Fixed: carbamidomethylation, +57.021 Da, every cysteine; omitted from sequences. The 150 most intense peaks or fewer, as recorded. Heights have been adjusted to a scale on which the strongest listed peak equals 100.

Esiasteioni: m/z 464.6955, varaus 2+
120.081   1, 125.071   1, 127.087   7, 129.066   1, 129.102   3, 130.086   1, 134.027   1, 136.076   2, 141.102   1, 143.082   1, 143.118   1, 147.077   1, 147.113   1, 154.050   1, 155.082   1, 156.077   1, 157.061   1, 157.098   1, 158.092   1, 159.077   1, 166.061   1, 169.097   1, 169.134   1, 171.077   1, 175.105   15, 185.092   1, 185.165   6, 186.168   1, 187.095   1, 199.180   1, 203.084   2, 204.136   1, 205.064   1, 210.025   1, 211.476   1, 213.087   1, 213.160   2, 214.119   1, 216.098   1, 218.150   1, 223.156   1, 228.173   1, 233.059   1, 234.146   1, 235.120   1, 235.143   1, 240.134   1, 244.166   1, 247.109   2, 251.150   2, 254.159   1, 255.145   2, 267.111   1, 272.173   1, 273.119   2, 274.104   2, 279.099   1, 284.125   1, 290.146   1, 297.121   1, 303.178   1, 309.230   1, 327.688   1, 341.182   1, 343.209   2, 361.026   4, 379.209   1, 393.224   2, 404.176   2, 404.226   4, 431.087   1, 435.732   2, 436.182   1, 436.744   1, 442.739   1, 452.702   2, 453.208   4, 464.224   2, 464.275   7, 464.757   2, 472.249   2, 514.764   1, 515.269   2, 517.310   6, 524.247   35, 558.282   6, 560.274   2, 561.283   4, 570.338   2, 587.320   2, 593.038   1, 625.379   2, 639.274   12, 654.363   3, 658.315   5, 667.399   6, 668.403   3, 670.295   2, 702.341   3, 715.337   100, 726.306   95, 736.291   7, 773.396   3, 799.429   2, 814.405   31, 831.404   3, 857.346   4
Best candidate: AMSDAYDR - very strong, 99%
Elemental formula: C37H57N11O15S; Precursor mass error: +0.9 ppm; Explained intensity: 35%; Bonds covered: 6 of 7; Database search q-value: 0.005; Protein match: Purine nucleoside phosphorylase (PNP, P00491); Protein positions: 161-168; Organism: Homo sapiens; Precursor neutral mass: 927.376 Da; Cleavage: one end was not made by the enzyme; Order not fixed by the main ion series: D7-R8
Assigned peaks: 726.306 -> y6 | 524.247 -> y4 | 639.274 -> y5 | 453.208 -> y3 | 857.346 -> y7 | 136.076 -> imm Y | 203.084 -> b2 | 274.104 -> int SDA | 273.119 -> y2-NH3 | 436.182 -> y3-NH3 | 158.092 -> y1-NH3 | 290.146 -> y2

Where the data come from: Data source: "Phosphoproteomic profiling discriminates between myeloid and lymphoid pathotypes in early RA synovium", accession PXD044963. In terms of species, the sample is from Homo sapiens. Conditions of this sample: material: synovial tissue biopsy; clinical group: rheumatoid arthritis, myeloid pathotype; treatment: none (treatment-naive); extract: total proteome. The proteins had been digested by trypsin. The mass spectrometer used for acquisition was Q Exactive.